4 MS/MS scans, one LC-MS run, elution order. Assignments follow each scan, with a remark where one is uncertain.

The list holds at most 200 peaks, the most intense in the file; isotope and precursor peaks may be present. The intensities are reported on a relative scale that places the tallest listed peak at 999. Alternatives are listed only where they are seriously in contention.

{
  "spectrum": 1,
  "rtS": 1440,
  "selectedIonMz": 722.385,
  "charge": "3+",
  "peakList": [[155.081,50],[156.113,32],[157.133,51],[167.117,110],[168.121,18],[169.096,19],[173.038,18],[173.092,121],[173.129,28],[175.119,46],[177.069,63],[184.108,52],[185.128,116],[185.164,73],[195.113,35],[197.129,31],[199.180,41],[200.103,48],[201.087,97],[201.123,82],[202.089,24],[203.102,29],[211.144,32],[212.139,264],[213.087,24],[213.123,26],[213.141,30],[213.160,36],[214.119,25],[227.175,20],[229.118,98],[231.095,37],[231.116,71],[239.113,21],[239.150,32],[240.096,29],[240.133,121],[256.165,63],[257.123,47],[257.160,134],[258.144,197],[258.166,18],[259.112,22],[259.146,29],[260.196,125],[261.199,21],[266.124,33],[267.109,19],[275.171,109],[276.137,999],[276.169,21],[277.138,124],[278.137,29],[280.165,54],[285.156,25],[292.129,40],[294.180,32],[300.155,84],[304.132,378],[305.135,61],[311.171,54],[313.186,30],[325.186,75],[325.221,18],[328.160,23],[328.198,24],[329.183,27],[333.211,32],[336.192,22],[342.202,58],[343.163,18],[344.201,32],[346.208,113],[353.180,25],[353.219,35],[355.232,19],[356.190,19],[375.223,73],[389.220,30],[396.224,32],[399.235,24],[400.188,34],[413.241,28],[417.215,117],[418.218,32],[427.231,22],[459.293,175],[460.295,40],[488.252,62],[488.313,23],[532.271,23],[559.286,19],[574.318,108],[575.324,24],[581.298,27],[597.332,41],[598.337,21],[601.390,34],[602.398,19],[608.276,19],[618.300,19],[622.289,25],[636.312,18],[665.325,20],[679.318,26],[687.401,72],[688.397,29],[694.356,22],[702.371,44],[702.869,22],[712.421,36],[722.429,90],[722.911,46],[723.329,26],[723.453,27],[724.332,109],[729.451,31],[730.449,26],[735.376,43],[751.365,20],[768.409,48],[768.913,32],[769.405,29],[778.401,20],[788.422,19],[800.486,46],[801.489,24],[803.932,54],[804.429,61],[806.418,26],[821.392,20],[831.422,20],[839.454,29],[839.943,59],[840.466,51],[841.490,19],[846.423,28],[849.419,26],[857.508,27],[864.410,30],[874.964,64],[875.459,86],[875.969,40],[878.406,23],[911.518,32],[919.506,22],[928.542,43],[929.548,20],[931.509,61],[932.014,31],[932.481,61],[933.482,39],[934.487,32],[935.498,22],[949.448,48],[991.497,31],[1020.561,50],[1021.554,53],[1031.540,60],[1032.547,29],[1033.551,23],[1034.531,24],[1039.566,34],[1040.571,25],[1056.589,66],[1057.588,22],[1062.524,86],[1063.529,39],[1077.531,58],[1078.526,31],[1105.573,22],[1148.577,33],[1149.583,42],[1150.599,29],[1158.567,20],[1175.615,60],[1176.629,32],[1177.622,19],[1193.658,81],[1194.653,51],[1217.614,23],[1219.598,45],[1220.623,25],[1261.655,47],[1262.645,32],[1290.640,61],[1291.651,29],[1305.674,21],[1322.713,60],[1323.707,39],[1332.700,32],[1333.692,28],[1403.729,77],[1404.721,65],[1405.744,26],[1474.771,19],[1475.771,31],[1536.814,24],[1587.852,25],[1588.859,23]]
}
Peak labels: 275.171 is y2 +QK, 346.208 is y3 +A, 459.293 is y4 +L, 574.318 is y5 +D, 687.401 is y6 +L, 344.201 is y6^2, 800.486 is y7 +L, 928.542 is y8 +Q, 1193.658 is y10 +HQ, 597.332 is y10^2, 1322.713 is y11 +E, 768.409 is y14^2 +GGV, 803.932 is y15^2 +A, 839.454 is y16^2 +A, 874.964 is y17^2 +A, 931.509 is y18^2 +L, 304.132 is b2 +[Carbamidomethyl]-M[Oxidation]V, 417.215 is b3 +L, 488.252 is b4 +A, 559.286 is b5 +A, 257.160 is y2-18, 258.144 is y2-17, 328.198 is y3-18, 329.183 is y3-17, 911.518 is y8-17, 1039.566 is y9-17, 1305.674 is y11-17, 240.133 is b2-64, 353.219 is b3-64, 177.069 is a1, 276.137 is a2, 389.220 is a3, 157.133 is int LA-28, 185.128 is int LA, 185.164 is int VL-28, 199.180 is int LL-28, 200.103 is int AQ, 201.123 is int VE-28, 213.160 is int VL, 214.119 is int AAA, 227.175 is int LL, 229.118 is int VE, 239.113 is int EH-28, 256.165 is int LAA, 257.123 is int QQ, 266.124 is int HQ, 267.109 is int EH, 285.156 is int AGGV, 300.155 is int DLA, 313.186 is int LAQ, 342.202 is int LLD, 343.163 is int GGVE, 355.232 is int QLL, 413.241 is int LDLA, 258.166 is y2-18 13C, 259.146 is y2-17 13C, 277.138 is a2 13C, 305.135 is b2 13C, 418.218 is b3 13C, 460.295 is y4 13C, 575.324 is y5 13C, 768.913 is y14^2 13C, 801.489 is y7 13C, 804.429 is y15^2 13C, 875.459 is y17^2 13C, 929.548 is y8 13C, 932.014 is y18^2 13C, 1040.571 is y9-17 13C, 1194.653 is y10 13C, 1323.707 is y11 13C
Possible peptides: {"[Carbamidomethyl]-M[Oxidation]VLAAAGGVEHQQLLDLAQK": "leaning, 75%"}

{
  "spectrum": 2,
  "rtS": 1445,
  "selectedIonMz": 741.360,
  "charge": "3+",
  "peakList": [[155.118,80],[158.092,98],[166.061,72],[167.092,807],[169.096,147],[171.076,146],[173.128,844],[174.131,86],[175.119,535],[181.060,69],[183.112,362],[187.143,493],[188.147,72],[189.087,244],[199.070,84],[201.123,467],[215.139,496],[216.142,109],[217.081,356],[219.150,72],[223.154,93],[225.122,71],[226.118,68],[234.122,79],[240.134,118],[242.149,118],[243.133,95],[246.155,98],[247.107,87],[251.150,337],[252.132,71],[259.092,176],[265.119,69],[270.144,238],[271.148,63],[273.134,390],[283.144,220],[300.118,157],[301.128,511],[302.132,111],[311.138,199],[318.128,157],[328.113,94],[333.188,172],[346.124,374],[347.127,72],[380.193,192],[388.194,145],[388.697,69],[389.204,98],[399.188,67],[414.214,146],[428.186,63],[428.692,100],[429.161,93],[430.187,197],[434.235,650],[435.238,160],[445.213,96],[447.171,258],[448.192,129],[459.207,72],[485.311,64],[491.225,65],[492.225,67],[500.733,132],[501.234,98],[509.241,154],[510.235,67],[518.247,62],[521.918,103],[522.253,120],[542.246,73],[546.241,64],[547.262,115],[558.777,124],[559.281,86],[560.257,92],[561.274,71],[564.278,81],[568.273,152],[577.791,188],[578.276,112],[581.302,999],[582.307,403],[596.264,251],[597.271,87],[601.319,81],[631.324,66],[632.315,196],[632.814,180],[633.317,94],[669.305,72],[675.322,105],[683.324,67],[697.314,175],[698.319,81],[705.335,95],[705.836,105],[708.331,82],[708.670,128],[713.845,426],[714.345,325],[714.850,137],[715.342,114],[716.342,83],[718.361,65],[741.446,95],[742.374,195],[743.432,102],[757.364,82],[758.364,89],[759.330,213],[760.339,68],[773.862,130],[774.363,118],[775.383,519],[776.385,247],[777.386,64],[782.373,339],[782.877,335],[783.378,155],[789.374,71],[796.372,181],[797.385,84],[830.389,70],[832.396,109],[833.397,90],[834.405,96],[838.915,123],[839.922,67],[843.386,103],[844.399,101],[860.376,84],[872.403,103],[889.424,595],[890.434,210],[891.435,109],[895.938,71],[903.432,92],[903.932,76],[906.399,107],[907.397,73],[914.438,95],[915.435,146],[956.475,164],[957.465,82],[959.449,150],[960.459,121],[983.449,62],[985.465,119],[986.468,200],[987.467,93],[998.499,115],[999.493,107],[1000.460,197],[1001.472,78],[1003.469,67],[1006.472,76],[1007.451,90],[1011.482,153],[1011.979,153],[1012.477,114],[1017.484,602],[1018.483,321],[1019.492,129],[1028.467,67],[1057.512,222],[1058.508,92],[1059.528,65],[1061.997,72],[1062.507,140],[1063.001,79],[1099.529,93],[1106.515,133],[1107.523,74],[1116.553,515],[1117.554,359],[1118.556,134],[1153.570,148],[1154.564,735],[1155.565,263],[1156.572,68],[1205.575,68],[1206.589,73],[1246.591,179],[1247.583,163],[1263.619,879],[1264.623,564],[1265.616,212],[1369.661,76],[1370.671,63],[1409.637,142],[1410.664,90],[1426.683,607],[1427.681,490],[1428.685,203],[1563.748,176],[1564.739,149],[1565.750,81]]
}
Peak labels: 175.119 is y1 +R, 246.155 is y2 +A, 333.188 is y3 +S, 434.235 is y4 +T, 581.302 is y5 +F, 775.383 is y6 +H[Carbamidomethyl], 388.194 is y6^2, 889.424 is y7 +N, 445.213 is y7^2, 1017.484 is y8 +Q, 509.241 is y8^2, 1116.553 is y9 +V, 558.777 is y9^2, 1263.619 is y10 +F, 632.315 is y10^2, 1426.683 is y11 +Y, 713.845 is y11^2, 1563.748 is y12 +H, 782.373 is y12^2, 838.915 is y13^2 +L, 903.432 is y14^2 +E, 1011.482 is y16^2 +SE, 1061.997 is y17^2 +T, 708.331 is y17^3, 201.123 is b2 +VT, 546.241 is b5 +SEE, 959.449 is b8 +LHY, 1106.515 is b9 +F, 1205.575 is b10 +V, 158.092 is y1-17, 564.278 is y5-17, 757.364 is y6-18, 758.364 is y6-17, 872.403 is y7-17, 1000.460 is y8-17, 500.733 is y8-17^2, 1099.529 is y9-17, 1246.591 is y10-17, 705.335 is y11-17^2, 773.862 is y12-17^2, 183.112 is b2-18, 270.144 is b3-18, 399.188 is b4-18, 173.128 is a2, 518.247 is a5, 171.076 is int TS-18, 189.087 is int TS, 199.070 is int SE-18, 215.139 is int EL-28, 217.081 is int SE, 223.154 is int LH-28, 225.122 is int EL-18, 243.133 is int EL, 251.150 is int LH, 259.092 is int EE, 273.134 is int HY-28, 283.144 is int YF-28, 300.118 is int TSE-18, 301.128 is int HY, 311.138 is int YF, 318.128 is int TSE, 328.113 is int SEE-18, 346.124 is int SEE, 380.193 is int ELH, 414.214 is int LHY, 447.171 is int TSEE, 459.207 is int SEEL, 547.262 is int HYFV, 174.131 is a2 13C, 216.142 is int EL-28 13C, 271.148 is b3-18 13C, 302.132 is int HY 13C, 347.127 is int SEE 13C, 388.697 is y6^2 13C, 435.238 is y4 13C, 501.234 is y8-17^2 13C, 559.281 is y9^2 13C, 582.307 is y5 13C, 632.814 is y10^2 13C, 633.317 is y10^2 13C2, 705.836 is y11-17^2 13C, 708.670 is y17^3 13C, 714.345 is y11^2 13C, 714.850 is y11^2 13C2, 774.363 is y12-17^2 13C, 776.385 is y6 13C, 777.386 is y6 13C2, 782.877 is y12^2 13C, 783.378 is y12^2 13C2, 890.434 is y7 13C, 891.435 is y7 13C2, 903.932 is y14^2 13C, 960.459 is b8 13C, 1001.472 is y8-17 13C, 1011.979 is y16^2 13C, 1012.477 is y16^2 13C2, 1018.483 is y8 13C, 1019.492 is y8 13C2, 1062.507 is y17^2 13C, 1063.001 is y17^2 13C2, 1107.523 is b9 13C, 1117.554 is y9 13C, 1118.556 is y9 13C2, 1247.583 is y10-17 13C, 1264.623 is y10 13C, 1265.616 is y10 13C2, 1427.681 is y11 13C, 1428.685 is y11 13C2, 1564.739 is y12 13C, 1565.750 is y12 13C2
Possible peptides: {"VTSEELHYFVQNH[Carbamidomethyl]FTSAR": "fairly confident, 90%"}
Mods: carbamidomethylation on H13
Elemental formula: C99H144N28O31
Calculated monoisotopic mass: 2221.0552 Da
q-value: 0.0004
Taxon: Homo sapiens

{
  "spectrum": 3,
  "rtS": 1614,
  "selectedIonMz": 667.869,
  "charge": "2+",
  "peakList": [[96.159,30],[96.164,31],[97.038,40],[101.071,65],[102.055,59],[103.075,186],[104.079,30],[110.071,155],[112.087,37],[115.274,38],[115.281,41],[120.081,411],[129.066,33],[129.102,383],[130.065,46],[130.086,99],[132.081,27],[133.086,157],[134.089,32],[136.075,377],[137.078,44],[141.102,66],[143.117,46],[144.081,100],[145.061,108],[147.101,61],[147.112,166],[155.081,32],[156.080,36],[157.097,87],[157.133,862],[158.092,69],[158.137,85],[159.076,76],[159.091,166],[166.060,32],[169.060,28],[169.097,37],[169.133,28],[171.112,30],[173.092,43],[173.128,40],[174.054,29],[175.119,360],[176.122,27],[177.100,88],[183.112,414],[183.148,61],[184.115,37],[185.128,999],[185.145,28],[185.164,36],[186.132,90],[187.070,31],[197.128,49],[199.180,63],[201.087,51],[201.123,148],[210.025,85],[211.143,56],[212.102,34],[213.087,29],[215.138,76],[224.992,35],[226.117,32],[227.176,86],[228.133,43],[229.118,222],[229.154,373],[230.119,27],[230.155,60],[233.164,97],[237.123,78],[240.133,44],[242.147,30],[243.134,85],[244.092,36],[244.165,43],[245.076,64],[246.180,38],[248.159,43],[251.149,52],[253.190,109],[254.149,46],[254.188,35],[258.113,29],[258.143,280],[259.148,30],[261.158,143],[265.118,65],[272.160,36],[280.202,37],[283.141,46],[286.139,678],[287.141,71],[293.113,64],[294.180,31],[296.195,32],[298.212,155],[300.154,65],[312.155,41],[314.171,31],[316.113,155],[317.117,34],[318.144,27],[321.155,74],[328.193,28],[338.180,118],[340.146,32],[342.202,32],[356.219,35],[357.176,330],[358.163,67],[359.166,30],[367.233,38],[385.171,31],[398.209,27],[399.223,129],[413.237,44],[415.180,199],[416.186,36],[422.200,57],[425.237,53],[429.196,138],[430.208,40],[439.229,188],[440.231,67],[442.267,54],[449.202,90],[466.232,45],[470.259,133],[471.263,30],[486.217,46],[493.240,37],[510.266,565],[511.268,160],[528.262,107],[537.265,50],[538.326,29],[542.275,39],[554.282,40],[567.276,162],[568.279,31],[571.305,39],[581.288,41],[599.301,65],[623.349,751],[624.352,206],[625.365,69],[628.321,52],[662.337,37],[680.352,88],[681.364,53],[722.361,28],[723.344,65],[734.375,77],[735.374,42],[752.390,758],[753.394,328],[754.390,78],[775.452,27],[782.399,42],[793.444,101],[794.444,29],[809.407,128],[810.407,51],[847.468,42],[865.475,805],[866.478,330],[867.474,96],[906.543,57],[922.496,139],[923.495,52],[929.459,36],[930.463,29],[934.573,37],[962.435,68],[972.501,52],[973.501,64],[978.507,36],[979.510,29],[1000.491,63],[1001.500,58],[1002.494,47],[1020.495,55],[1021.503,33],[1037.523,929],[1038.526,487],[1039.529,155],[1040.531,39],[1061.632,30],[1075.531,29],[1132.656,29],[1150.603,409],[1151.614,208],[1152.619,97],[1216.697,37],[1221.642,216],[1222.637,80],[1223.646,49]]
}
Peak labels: 175.119 is y1 +R, 338.180 is y2 +Y, 439.229 is y3 +T, 510.266 is y4 +A, 623.349 is y5 +I, 752.390 is y6 +E, 865.475 is y7 +L, 1037.523 is y8 +D[Carbamidomethyl], 1150.603 is y9 +L, 1221.642 is y10 +A, 185.128 is b2 +LA, 298.212 is b3 +L, 470.259 is b4 +D[Carbamidomethyl], 158.092 is y1-17, 321.155 is y2-17, 422.200 is y3-17, 493.240 is y4-17, 734.375 is y6-18, 847.468 is y7-18, 1020.495 is y8-17, 280.202 is b3-18, 157.133 is a2, 442.267 is a4, 155.081 is int AT-18, 173.092 is int AT, 215.138 is int LE-28, 237.123 is int TY-28, 243.134 is int LE, 258.143 is int LD[Carbamidomethyl]-28, 265.118 is int TY, 286.139 is int LD[Carbamidomethyl], 314.171 is int EIA, 356.219 is int LEI, 357.176 is int ALD[Carbamidomethyl], 399.223 is int LD[Carbamidomethyl]L, 415.180 is int D[Carbamidomethyl]LE, 528.262 is int LD[Carbamidomethyl]LE, 102.055 is E immonium, 112.087 is R-17 immonium, 136.075 is Y immonium, 137.078 is Y immonium 13C, 158.137 is a2 13C, 176.122 is y1 13C, 186.132 is b2 13C, 259.148 is int LD[Carbamidomethyl]-28 13C, 287.141 is int LD[Carbamidomethyl] 13C, 416.186 is int D[Carbamidomethyl]LE 13C, 440.231 is y3 13C, 471.263 is b4 13C, 511.268 is y4 13C, 624.352 is y5 13C, 735.374 is y6-18 13C, 753.394 is y6 13C, 866.478 is y7 13C, 867.474 is y7 13C2, 1021.503 is y8-17 13C, 1038.526 is y8 13C, 1039.529 is y8 13C2, 1040.531 is y8 13C3, 1151.614 is y9 13C, 1152.619 is y9 13C2, 1222.637 is y10 13C, 1223.646 is y10 13C2
Possible peptides: {"LALD[Carbamidomethyl]LEIATYR": "leaning, 65%", "LALD[Carbamidomethyl]IEIATYR": "doubtful, 5%"}
The I/L forms fit the peaks equally well.

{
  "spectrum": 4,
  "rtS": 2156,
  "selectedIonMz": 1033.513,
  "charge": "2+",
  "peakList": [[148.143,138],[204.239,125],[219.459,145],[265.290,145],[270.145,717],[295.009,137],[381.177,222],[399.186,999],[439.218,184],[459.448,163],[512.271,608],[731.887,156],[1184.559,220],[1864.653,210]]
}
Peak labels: 439.218 is y3 +YEK, 1184.559 is y10, 270.145 is b2 +[Formyl]-IQ, 399.186 is b3 +E, 512.271 is b4 +I, 381.177 is b3-18
Possible peptides: {"[Formyl]-IQEIIEQLDVTTSEYEK": "tentative, 40%"}

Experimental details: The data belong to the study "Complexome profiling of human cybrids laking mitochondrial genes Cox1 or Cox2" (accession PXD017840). Sample source (organism): Homo sapiens. Experimental condition: run type: fraction series; strain: 143B osteosarcoma-derived cybrid; genotype: lacking mitochondrial MT-CO1 (Cox1); extract: blue-native gel slice, in-gel tryptic digest; fraction: 31. Proteolytic enzyme: trypsin. These are HCD spectra acquired on Q Exactive.